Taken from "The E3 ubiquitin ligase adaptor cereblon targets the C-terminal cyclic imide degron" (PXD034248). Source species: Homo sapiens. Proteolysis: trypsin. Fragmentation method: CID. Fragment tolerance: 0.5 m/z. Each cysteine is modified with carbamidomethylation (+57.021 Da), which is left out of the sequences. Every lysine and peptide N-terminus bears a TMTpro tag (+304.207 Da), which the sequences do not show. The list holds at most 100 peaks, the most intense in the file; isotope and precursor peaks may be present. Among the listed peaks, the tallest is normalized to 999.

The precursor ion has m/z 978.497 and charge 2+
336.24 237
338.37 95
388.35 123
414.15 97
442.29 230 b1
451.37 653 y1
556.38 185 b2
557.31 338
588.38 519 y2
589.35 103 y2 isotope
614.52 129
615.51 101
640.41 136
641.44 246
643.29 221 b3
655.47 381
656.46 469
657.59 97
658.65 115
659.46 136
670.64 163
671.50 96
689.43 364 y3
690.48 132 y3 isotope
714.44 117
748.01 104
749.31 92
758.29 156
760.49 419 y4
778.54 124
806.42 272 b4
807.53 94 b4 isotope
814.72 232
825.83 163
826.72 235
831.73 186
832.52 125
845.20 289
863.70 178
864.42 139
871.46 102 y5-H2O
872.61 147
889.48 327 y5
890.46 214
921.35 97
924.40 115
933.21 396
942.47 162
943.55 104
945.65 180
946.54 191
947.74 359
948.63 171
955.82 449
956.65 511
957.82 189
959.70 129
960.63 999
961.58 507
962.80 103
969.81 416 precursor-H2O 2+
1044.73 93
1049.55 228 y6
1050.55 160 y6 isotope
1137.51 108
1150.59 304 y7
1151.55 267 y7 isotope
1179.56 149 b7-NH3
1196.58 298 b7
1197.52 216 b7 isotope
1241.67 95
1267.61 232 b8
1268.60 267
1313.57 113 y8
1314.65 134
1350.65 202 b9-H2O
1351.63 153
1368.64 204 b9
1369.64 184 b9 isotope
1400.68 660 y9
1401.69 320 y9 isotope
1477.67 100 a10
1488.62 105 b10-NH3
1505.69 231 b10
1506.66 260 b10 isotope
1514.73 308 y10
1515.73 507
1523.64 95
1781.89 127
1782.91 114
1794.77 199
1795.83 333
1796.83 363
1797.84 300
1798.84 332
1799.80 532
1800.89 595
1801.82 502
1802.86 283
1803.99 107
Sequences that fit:
- HNSYTCEATHK (0.99)
Modified residues: only the fixed ones | Elemental formula: C71[13C]14H132N20[15N]4O26S | Share of listed intensity explained: 36% | Bond coverage: 10 of 10 | Order taken from the database: none